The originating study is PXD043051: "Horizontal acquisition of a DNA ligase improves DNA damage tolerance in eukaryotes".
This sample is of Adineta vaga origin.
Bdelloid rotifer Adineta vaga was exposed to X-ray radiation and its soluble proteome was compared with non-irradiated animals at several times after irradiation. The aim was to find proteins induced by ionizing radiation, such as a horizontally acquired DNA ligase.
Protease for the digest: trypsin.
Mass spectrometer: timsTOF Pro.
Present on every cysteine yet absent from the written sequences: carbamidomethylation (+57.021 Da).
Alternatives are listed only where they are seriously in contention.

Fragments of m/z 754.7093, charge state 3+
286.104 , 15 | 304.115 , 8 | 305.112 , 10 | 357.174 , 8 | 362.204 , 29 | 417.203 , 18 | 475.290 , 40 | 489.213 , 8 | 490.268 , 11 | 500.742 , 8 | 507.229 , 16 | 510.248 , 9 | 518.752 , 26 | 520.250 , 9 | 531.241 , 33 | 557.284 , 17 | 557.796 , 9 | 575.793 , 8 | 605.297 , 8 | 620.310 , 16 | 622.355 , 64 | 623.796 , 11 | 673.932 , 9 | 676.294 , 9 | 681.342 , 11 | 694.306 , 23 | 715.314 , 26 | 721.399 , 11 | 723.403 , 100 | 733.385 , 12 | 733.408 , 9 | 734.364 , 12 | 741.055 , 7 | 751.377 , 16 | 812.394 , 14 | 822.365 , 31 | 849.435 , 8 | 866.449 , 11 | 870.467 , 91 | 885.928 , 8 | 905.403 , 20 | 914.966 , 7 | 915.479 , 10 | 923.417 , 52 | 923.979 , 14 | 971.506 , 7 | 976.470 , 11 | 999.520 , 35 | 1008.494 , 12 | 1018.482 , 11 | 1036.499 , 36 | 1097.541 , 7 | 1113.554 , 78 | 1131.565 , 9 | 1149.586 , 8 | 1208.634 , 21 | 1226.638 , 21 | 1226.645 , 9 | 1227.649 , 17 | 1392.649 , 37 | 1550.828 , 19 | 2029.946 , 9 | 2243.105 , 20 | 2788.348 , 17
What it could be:
* SSEINYQTLLNEFTFIQSK, fairly high, 90%
Modifications: none
Error: -6.8 ppm
Matched intensity: 69%
Backbone bonds with an ion: 14 of 18
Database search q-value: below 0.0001
Precursor neutral mass: 2261.106 Da
Residues the ladder does not order: S1-E3, Q17-K19
Ions assigned: y6 (723.403), y7 (870.467), y9 (1113.554), y5 (622.355), b8 (923.417), y4 (475.290), b12 (1392.649), b9 (1036.499), y8 (999.520), b5 (531.241), b7 (822.365), y3 (362.204), b6 (694.306), y10 (1226.638), y10-H2O (1208.634), b8-H2O (905.403), y13-H2O (1550.828), b4 (417.203), y10 isotope (1227.649), y9++ (557.284), b3-H2O (286.104), b9-H2O (1018.482), internal TFIQ (490.268), y14++ (866.449), b6-H2O (676.294), b10-H2O (1131.565), b10 (1149.586), b3 (304.115), y16-NH3++ (971.506), y15-NH3++ (914.966)